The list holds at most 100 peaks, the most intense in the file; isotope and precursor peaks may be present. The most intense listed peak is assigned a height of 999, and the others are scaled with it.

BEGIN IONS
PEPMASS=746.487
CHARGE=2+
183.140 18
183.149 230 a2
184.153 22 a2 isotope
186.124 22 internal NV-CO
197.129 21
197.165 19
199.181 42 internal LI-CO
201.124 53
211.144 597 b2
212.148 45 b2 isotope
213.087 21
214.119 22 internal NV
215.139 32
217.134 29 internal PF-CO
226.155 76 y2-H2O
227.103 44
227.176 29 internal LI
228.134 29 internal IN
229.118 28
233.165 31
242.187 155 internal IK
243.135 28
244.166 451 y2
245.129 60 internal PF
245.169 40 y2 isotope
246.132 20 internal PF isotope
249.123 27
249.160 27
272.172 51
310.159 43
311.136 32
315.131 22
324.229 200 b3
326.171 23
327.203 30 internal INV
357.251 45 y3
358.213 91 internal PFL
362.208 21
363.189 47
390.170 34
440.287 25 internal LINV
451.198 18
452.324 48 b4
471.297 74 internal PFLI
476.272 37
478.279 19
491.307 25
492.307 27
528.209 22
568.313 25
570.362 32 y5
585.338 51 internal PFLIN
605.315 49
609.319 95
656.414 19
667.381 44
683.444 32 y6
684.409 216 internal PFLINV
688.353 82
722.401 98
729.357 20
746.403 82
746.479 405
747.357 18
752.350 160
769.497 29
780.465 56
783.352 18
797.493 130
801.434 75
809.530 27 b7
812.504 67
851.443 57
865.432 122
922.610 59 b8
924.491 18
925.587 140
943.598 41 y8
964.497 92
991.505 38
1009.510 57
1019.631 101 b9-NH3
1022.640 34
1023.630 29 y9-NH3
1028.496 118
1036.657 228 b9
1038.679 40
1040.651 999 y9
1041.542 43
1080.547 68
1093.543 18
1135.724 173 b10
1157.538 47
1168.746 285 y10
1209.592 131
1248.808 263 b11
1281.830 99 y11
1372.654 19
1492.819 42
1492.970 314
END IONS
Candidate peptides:
1. PLIKPFLINVLPK (99%)
PTMs: none; Chemical formula: C75H126N16O15; Calculated monoisotopic mass: 1490.9589 Da; Cleavages seen: 9 of 12; Protein match: Clathrin heavy chain (CHC1, P22137); Location: 1452-1464; Taxon: Saccharomyces cerevisiae; Precursor neutral mass: 1490.959 Da; Specificity: one end was not made by the enzyme; Order not fixed by the main ion series: P1-L2, F6-L7, P12-K13

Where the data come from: Sample species: Saccharomyces cerevisiae. The study asks whether structural motifs in yeast nucleoporins drive co-translational assembly of nuclear pore subcomplexes. Quantitative mass spectrometry of StrepII-tagged Nsp1 pull-downs compared complex composition between Nup57 wild-type and Nup57 mutant strains (alpha-beta domain deletion and CCS1 chimeras with Nup82). The sample: material: affinity pull-down eluate. Proteins were subjected to digestion with trypsin. Recorded on Orbitrap Fusion Lumos. Peaks come from MaxQuant's processed lists, in which most multiply charged fragments are given as 1+.